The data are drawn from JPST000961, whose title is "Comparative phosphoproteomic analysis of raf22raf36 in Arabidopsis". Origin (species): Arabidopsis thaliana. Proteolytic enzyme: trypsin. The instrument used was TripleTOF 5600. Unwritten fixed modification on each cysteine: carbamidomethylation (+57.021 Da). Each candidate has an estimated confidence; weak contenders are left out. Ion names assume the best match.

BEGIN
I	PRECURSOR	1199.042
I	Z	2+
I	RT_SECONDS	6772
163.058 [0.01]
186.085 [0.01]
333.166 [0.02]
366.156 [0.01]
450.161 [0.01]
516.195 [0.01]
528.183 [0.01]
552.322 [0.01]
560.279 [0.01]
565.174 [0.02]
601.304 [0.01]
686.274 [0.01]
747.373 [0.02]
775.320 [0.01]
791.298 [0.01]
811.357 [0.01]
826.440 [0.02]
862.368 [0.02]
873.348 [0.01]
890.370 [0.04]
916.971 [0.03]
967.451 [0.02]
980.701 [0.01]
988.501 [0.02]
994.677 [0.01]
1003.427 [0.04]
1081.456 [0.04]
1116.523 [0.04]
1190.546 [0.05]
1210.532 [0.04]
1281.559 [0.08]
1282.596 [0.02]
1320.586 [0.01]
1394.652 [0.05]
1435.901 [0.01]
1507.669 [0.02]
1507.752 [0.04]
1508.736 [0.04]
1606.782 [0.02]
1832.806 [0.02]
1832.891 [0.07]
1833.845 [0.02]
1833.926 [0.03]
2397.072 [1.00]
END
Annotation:
* 967.45 = y9
* 1210.53 = y11
* 1281.56 = y12
* 1394.65 = y13
* 1507.75 = y14
* 1606.78 = y15
* 1832.89 = y17
* 450.16 = b4
* 791.30 = b7
* 890.37 = b8
* 1003.43 = b9
* 1116.52 = b10
* 1190.55 = precursor-17^2
* 2397.07 = precursor
Rank 1: DNYGDPEVIIAENGYGEDLGEK (prob. 90%)
Monoisotopic mass: 2396.0656 Da; Bonds covered: 8 of 21; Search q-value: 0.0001; Precursor neutral mass: 2396.069 Da; Residues whose order the peaks leave open: D1-G4, P6-E7, E12-N13, G14-K22